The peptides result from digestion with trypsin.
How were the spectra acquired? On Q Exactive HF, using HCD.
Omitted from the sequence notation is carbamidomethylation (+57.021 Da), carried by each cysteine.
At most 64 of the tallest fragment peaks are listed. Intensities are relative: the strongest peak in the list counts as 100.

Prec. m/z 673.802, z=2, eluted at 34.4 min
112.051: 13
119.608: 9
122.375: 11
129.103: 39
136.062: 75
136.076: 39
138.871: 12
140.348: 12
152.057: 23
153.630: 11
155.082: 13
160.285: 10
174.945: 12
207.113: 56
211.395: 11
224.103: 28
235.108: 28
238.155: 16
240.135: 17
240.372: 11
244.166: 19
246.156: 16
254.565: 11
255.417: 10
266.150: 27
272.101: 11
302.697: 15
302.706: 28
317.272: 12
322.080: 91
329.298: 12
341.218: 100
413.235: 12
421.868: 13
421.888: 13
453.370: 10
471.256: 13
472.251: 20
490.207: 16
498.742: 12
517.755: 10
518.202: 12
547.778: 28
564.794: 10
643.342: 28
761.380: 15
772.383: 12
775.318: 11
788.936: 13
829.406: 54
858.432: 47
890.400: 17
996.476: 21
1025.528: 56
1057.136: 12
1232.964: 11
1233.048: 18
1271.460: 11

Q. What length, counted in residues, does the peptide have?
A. It contains 14 residues.

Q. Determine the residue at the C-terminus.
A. Lysine, K.

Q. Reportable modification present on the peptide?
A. Yes, the peptide carries phosphorylation on S3.

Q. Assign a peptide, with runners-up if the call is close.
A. PGS[Phospho]PVGEGTGSPPK
Match confidence: 99%

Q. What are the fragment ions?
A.
y1-H2O	129.103
b2	155.082
b3-H3PO4	224.103
y2	244.166
b3	322.080
y3	341.218
a5	490.207
b5	518.202
y12-H3PO4 2+	547.778
y7	643.342
y8	772.383
y9	829.406
y11	1025.528

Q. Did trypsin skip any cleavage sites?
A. There are none.

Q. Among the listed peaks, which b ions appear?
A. b2, b3 and b5.

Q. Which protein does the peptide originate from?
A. Alpha-adducin (ADD1, P35611), residues 356 to 369.

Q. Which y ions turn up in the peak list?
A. y2, y3, y7, y8, y9 and y11.